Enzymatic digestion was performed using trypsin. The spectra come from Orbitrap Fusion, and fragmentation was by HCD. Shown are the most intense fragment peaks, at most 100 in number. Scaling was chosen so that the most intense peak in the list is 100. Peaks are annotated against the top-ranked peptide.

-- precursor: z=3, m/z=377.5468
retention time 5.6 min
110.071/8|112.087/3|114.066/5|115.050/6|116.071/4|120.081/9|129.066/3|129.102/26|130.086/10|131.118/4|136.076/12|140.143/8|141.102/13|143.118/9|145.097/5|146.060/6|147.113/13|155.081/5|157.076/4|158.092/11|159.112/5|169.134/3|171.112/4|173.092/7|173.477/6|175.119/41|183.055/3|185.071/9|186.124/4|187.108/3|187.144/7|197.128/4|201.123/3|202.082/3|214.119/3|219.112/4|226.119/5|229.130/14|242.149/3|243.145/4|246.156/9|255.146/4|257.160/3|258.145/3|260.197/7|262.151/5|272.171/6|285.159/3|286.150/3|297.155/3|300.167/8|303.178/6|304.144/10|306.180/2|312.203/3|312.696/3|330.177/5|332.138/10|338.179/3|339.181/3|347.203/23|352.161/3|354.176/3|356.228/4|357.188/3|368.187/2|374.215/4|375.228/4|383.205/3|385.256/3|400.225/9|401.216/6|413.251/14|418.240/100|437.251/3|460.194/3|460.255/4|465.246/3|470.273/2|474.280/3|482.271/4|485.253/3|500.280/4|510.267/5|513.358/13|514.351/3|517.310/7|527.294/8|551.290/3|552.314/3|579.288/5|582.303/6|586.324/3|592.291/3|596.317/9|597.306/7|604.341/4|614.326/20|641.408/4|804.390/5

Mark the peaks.
y1+ +R (175.119), y2+ +A (246.156), y3+ +T (347.203), y4+ +A (418.240), y5+ +V (517.310), y6+ +S (604.341), b2+ +K[GG]G (300.167), b3+ +L (413.251), b4+ +N (527.294), b5+ +S (614.326), y1-NH3+ (158.092), y2-NH3+ (229.130), y3-NH3+ (330.177), y4-NH3+ (401.216), y5-NH3+ (500.280), b4-NH3+ (510.267), b4-H2O++ (255.146), b5-H2O+ (596.317), a2+ (272.171), a3+ (385.256), internal-GL-CO (143.118), internal-AT-CO (145.097), internal-AT-H2O (155.081), internal-SV-CO (159.112), internal-GL (171.112), internal-AT (173.092), internal-SV (187.108), internal-NS (202.082), internal-SVA (258.145), Imm-R-NH3 (112.087)

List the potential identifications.
K[GG]GLNSVATAR
ID confidence: very strong

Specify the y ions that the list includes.
y1, y2, y3, y4, y5 and y6.

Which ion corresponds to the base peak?
Peak m/z 418.240 -> y4+: the last 4 residues (ATAR), charge 1+.

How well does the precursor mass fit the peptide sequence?
Theoretical m/z = 377.5474, thus error = -1.6 ppm.

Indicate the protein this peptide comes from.
Epoxide hydrolase 1 (Ephx1, Q9D379), residues 197 to 206.